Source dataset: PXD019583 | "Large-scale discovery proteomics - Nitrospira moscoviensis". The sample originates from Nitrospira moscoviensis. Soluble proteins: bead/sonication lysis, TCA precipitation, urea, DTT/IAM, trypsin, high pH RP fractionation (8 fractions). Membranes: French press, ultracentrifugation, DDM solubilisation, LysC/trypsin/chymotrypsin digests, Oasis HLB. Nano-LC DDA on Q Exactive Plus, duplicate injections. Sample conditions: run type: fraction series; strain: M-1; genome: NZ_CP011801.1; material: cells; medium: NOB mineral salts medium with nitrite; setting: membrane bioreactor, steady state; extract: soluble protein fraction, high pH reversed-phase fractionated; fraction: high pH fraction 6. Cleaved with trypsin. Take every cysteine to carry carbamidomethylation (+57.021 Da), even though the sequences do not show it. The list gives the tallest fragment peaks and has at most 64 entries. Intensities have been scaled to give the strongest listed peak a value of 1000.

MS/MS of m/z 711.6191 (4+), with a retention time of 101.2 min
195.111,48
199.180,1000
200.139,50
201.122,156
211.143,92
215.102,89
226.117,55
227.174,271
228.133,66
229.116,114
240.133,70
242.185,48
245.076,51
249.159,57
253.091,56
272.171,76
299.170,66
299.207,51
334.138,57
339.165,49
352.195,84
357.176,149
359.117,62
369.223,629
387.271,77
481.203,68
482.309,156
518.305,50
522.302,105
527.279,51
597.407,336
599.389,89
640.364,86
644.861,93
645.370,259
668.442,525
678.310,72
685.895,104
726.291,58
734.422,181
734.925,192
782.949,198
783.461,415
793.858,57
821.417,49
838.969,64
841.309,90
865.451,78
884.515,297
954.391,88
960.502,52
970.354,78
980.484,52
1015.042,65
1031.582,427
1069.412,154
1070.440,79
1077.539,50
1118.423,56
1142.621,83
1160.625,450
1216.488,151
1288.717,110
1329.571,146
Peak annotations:
mz,ion
199.180,a_2
201.122,int DI-CO
211.143,int PI
215.102,int VD
227.174,b_2
229.116,int DI
242.185,int LK
245.076,int DE
253.091,int HD
299.207,y_5^2
359.117,int DEN
387.271,y_3
481.203,int HDID
597.407,y_5
644.861,y_11^2
668.442,y_6
783.461,y_7
884.515,y_8
980.484,b_16^2
1015.042,y_17^2
1031.582,y_9
1142.621,y_10-H2O
1160.625,y_10
1288.717,y_11
Plausible peptides:
1. IIVDENMHDIDFLKEFTDAPILVR - very likely, 90%
Mods: none
Formula: C129H203N31O39S
Intensity explained: 54%
Bonds covered: 10 of 23
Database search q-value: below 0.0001
From protein: Putative Nitrite oxidoreductase, alpha subunit (NITMOv2_4033, A0A0K2GIJ5)
Protein positions: 366-389
Observed mass: 2842.447 Da
Residues whose order the peaks leave open: V3-M7, H8-L13, P20-I21, L22-R24